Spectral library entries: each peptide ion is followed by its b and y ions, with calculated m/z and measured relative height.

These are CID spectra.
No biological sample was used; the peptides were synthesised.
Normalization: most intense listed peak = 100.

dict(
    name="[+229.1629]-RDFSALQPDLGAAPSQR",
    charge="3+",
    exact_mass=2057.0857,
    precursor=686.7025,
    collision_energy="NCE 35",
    m_z=np.array([251.153,324.687,368.203,390.210,403.722,460.264,487.262,501.298,506.265,524.293,558.299,572.819,629.337,630.333,662.354,715.385,750.904,779.405,786.423,799.442,806.436,834.949,914.469,919.520,942.494,1011.522,1047.578,1259.658,1557.802]),
    ab=np.array([4.0,2.0,1.0,4.0,6.0,9.0,21.0,3.0,17.0,81.0,15.0,4.0,13.0,100.0,2.0,12.0,18.0,1.0,20.0,35.0,3.0,1.0,7.0,13.0,4.0,53.0,28.0,1.0,1.0]),
    label=["b2++","b3++","b4++","y3","b5++","b6++","y4","b2","y10++","b7++","y5","b8++","y6","b9++","y13++","b11++","b12++","y15++","b13++","y8","b5","b14++","y9","b6","b16++","y10","b7","b9","y15"]
)

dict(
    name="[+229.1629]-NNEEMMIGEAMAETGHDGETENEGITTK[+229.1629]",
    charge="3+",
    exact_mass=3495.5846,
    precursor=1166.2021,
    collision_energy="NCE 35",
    m_z=np.array([376.276,458.256,477.323,496.285,560.806,578.371,587.299,675.851,691.455,704.362,716.341,748.477,830.405,847.382,858.916,877.519,909.439,973.961,978.422,987.932,991.562,1009.479,1045.445,1073.956,1075.000,1091.506,1110.518,1120.605,1138.477,1148.528,1189.001,1203.550,1221.652,1253.522,1260.092,1277.570,1310.544,1325.612,1348.607,1350.695,1375.065,1391.133,1403.576,1407.716,1455.654,1460.118,1479.648,1522.743,1550.685,1561.165,1577.197,1659.802,1679.728,1716.824,1780.775,1817.871,1837.797,1974.856]),
    ab=np.array([28.4,9.0,20.9,4.5,3.0,49.2,14.9,3.0,10.4,4.5,34.3,71.6,44.8,53.7,29.9,25.4,26.9,32.8,100.0,23.9,59.7,31.3,70.2,25.4,17.9,74.6,32.8,41.8,70.2,94.0,7.5,35.8,46.3,43.3,14.9,47.8,28.4,13.4,34.3,32.8,46.3,10.4,23.9,73.1,4.5,16.4,34.3,52.2,22.4,4.5,4.5,3.0,28.4,23.9,13.4,6.0,7.5,3.0]),
    label=["y1","b2","y2","y7++","y8++","y3","b3","y10++","y4","y11++","b4","y5","y13++","b5","y14++","y6","y15++","y16++","b6","b16++","y7","y17++","b17++","b18++","y18++","b7","y19++","y8","b19++","b8","b20++","y21++","y9","b21++","y22++","b9","b22++","y23++","b10","y10","b23++","y24++","b24++","y11","y25++","b25++","b11","y12","b12","b27++","y27++","y13","b13","y14","b14","y15","b15","b16"]
)

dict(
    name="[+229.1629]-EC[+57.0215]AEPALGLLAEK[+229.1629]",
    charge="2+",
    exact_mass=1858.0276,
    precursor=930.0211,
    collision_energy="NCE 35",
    m_z=np.array([359.213,376.276,505.318,519.243,576.355,590.281,689.440,719.323,802.524,816.376,859.545,887.413,972.629,1000.497,1043.666,1057.519,1140.719,1170.603,1269.762,1283.687,1340.799,1354.724,1483.766,1500.829]),
    ab=np.array([8.0,15.0,11.0,14.0,17.0,18.0,16.0,81.0,6.0,4.0,34.0,17.0,16.0,20.0,4.0,11.0,100.0,15.0,10.0,16.0,7.0,10.0,13.0,10.0]),
    label=["b1","y1","y2","b2","y3","b3","y4","b4","y5","b5","y6","b6","y7","b7","y8","b8","y9","b9","y10","b10","y11","b11","b12","y12"]
)

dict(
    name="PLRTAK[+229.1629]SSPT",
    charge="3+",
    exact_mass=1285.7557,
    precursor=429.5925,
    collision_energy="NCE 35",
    m_z=np.array([217.118,304.150,374.724,391.182,410.242,448.798,492.314,535.830,539.330,584.356,595.359]),
    ab=np.array([20.0,1.0,1.0,6.0,4.0,7.0,7.0,100.0,10.0,1.0,7.0]),
    label=["y2","y3","y5++","y4","y6++","b6++","b7++","b8++","b5","b9++","y9++"]
)

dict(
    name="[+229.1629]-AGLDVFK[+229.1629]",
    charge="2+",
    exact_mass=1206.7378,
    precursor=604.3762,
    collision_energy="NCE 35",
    m_z=np.array([301.207,358.229,376.276,471.313,523.344,586.340,622.413,685.408,737.440,832.477,850.524,907.545]),
    ab=np.array([13.0,9.0,23.0,17.0,23.0,100.0,80.0,15.0,22.0,10.0,9.0,22.0]),
    label=["b1","b2","y1","b3","y2","b4","y3","b5","y4","b6","y5","y6"]
)

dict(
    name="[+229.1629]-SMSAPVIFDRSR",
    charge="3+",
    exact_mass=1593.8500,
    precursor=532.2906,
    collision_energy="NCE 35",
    m_z=np.array([175.119,209.630,262.151,267.143,317.202,340.677,397.219,418.252,446.754,448.243,495.280,535.275,574.315,606.312,639.835,667.360,680.347,703.365,710.876,793.432,802.433,892.500,915.517,989.553,1062.586,1177.612]),
    ab=np.array([7.0,91.0,14.0,2.0,5.0,6.0,14.0,13.0,4.0,8.0,25.0,7.0,4.0,100.0,17.0,29.0,13.0,4.0,35.0,6.0,59.0,3.0,10.0,1.0,1.0,34.0]),
    label=["y1","y3++","y2","y4++","b1","y5++","y6++","y3","y7++","b2","y8++","b3","y10++","b4","y11++","b10++","y5","b5","b11++","y6","b6","y7","b7","y8","b8","b9"]
)

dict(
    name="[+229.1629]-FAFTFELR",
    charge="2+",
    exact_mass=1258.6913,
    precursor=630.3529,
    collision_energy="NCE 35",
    m_z=np.array([288.203,377.239,417.246,448.276,564.314,595.344,665.362,696.392,812.430,843.460,883.467,972.503,1085.587]),
    ab=np.array([68.0,13.0,1.0,10.0,3.0,10.0,5.0,13.0,10.0,12.0,17.0,100.0,13.0]),
    label=["y2","b1","y3","b2","y4","b3","y5","b4","y6","b5","y7","b6","b7"]
)

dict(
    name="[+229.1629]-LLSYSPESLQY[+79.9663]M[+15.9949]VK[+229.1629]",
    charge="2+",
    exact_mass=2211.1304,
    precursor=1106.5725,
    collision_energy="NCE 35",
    m_z=np.array([343.254,376.276,456.338,475.344,543.370,622.380,706.434,710.343,753.859,793.466,835.391,865.409,878.907,890.518,935.449,993.468,1019.561,1106.593,1193.584,1219.677,1322.626,1347.736,1419.679,1506.711,1590.765,1669.775,1737.801,1756.807,1836.869,1869.891]),
    ab=np.array([15.0,26.0,25.0,7.0,32.0,4.0,40.0,2.0,1.0,100.0,2.0,10.0,1.0,8.0,2.0,4.0,49.0,1.0,27.0,16.0,4.0,16.0,68.0,36.0,10.0,13.0,5.0,21.0,14.0,9.0]),
    label=["b1","y1","b2","y2","b3","y3","b4","y9++","y10++","b5","y11++","y4","y12++","b6","y13++","y5","b7","b8","y7","b9","y8","b10","y9","y10","b11","y11","b12","y12","b13","y13"]
)

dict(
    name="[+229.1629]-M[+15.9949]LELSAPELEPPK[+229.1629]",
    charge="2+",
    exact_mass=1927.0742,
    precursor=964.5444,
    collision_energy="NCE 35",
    m_z=np.array([376.276,377.206,473.328,490.290,555.324,570.381,619.332,699.424,732.416,812.508,819.448,890.485,941.551,1038.603,1109.640,1116.581,1196.672,1229.665,1309.756,1358.708,1455.760,1551.883,1552.813]),
    ab=np.array([33.0,7.0,6.0,2.0,7.0,100.0,7.0,7.0,7.0,6.0,10.0,30.0,2.0,42.0,10.0,4.0,10.0,6.0,6.0,45.0,1.0,1.0,1.0]),
    label=["y1","b1","y2","b2","y8++","y3","b3","y4","b4","y5","b5","b6","y6","y7","y8","b8","y9","b9","y10","b10","b11","y12","b12"]
)

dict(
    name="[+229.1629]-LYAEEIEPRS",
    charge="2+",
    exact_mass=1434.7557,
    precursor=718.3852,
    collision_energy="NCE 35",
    m_z=np.array([343.254,359.204,488.246,506.318,577.355,601.330,665.864,706.397,730.373,835.440,859.416,930.453,948.524,1077.567,1093.516]),
    ab=np.array([14.0,71.0,1.0,11.0,8.0,20.0,42.0,15.0,10.0,34.0,5.0,10.0,19.0,100.0,19.0]),
    label=["b1","y3","y4","b2","b3","y5","b9++","b4","y6","b5","y7","y8","b6","b7","y9"]
)

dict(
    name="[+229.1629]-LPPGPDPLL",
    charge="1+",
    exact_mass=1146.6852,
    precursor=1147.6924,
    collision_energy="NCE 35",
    m_z=np.array([611.340,708.393,805.445,806.461,1016.598]),
    ab=np.array([1.0,4.0,100.0,45.0,5.0]),
    label=["y6","y7","y8","b6","b8"]
)

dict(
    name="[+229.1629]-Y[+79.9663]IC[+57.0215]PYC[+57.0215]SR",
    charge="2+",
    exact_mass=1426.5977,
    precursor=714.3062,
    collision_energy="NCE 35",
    m_z=np.array([262.151,421.668,422.182,473.200,585.245,586.284,682.298,746.315,842.328,843.367,955.412,1006.431,1166.461,1253.493]),
    ab=np.array([4.0,1.0,9.0,15.0,3.0,11.0,100.0,24.0,14.0,8.0,12.0,16.0,6.0,7.0]),
    label=["y2","y6++","y3","b1","y4","b2","y5","b3","y6","b4","y7","b5","b6","b7"]
)